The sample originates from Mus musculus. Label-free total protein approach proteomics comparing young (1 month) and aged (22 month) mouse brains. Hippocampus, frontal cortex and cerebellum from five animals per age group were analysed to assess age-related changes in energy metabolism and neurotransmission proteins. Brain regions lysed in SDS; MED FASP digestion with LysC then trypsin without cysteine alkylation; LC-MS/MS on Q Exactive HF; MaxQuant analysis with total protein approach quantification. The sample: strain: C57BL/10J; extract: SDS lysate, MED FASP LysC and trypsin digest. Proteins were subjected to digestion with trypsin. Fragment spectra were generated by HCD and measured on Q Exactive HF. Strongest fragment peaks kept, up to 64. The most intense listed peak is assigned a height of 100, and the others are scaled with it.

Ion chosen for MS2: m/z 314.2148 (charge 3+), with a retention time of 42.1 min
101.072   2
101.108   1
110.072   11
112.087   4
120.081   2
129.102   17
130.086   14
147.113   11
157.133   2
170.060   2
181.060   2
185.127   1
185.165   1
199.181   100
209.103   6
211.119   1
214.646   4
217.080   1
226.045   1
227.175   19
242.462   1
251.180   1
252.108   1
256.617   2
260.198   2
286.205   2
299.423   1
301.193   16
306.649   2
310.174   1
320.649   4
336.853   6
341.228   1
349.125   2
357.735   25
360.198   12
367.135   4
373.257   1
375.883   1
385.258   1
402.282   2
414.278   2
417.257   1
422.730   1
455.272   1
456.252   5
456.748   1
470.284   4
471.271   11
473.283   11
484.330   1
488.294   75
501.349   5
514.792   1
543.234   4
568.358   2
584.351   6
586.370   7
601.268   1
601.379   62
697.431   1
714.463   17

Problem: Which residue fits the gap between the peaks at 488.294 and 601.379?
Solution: They sit 113.085 apart, and that matches leucine or isoleucine (L/I) (residue mass 113.084).

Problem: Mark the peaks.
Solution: 101.108 is imm. K; 112.087 is imm. R-NH3; 129.102 is y1-H2O; 130.086 is y1-NH3; 147.113 is y1; 157.133 is internal IA-CO; 185.127 is internal IA; 199.181 is a2; 227.175 is b2; 301.193 is y5++; 341.228 is internal IAR; 357.735 is y6++; 414.278 is y7++; 417.257 is y3; 455.272 is internal IARN; 470.284 is y4-H2O; 471.271 is y4-NH3; 488.294 is y4; 584.351 is y5-NH3; 601.379 is y5; 697.431 is y6-NH3; 714.463 is y6

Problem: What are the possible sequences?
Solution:
#1 LILIARNK [very high]

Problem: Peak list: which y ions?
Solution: y1, y3, y4, y5, y6 and y7.

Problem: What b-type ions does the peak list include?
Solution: b2.